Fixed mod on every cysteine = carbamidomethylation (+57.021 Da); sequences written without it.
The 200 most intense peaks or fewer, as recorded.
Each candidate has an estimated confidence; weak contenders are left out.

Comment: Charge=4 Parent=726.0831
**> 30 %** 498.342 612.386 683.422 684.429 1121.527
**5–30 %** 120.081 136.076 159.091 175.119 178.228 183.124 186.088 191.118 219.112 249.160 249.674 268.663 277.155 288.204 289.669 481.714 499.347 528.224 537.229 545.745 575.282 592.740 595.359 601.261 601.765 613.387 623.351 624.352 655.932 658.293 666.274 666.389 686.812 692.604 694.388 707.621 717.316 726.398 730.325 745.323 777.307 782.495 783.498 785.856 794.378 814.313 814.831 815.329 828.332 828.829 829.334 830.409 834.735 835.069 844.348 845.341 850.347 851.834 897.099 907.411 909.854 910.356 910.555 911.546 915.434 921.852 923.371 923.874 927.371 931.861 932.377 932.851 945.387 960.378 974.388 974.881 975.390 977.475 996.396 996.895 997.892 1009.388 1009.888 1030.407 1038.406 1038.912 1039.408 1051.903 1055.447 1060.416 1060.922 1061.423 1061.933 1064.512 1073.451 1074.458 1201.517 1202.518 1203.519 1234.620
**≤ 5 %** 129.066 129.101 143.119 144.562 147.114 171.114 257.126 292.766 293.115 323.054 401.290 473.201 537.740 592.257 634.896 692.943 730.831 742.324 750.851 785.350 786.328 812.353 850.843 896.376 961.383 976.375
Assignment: no peptide assigned
Measured neutral mass: 2900.303 Da

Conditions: Proteins were proteolysed with trypsin. MS2 spectra: HCD, acquired on Orbitrap Fusion Lumos.